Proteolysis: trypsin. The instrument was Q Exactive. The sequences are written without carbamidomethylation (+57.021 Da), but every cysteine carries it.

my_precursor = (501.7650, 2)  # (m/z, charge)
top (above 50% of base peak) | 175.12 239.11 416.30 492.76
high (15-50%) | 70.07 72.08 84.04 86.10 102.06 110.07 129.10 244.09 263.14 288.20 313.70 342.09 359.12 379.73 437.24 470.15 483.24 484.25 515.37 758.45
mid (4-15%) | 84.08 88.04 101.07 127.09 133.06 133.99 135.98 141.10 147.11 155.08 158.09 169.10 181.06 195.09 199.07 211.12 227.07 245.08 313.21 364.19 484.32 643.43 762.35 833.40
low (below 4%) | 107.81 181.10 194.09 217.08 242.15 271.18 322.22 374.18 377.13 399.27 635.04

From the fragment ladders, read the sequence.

Neutral mass 1001.515 Da (precursor m/z 501.7650, 2+).

Beginning at water plus a proton (19.018), read the y ions from the C-terminus:
y1 175.12: +156.10 = R
y2 288.20: +113.08 = L/I
y3 416.30: +128.10 = K
y4 515.37: +99.07 = V
y5 643.43: +128.06 = Q
y6 758.45: +115.02 = D
Delta (MH+ - last y): 244.07 = a gap that may be D + E, or M(+15.99) + P (this step gives no order)

Together the steps give (244.07 Da)DQVKLR, with each open stretch written as its mass. Each L may be isoleucine.

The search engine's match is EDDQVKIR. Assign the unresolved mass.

244.07 Da is ED, whose residues add up to 244.070.
Calculated mass 1001.514 Da; observed 1001.515 Da.

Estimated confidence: 0.99
Annotation:
72.08: immonium V
84.04: immonium E-H2O
84.08: immonium K-NH3
86.10: immonium L/I
88.04: immonium D
101.07: immonium Q
102.06: a1
158.09: y1-NH3
175.12: y1
217.08: a2
227.07: b2-H2O
244.09: DQ internal
245.08: b2
271.18: y2-NH3
288.20: y2
313.70: y5-NH3²⁺
322.22: y5²⁺
342.09: b3-H2O
359.12: DDQ internal
379.73: y6²⁺
399.27: y3-NH3
416.30: y3
437.24: y7²⁺
470.15: b4-H2O
492.76: p-H2O²⁺
515.37: y4
643.43: y5
758.45: y6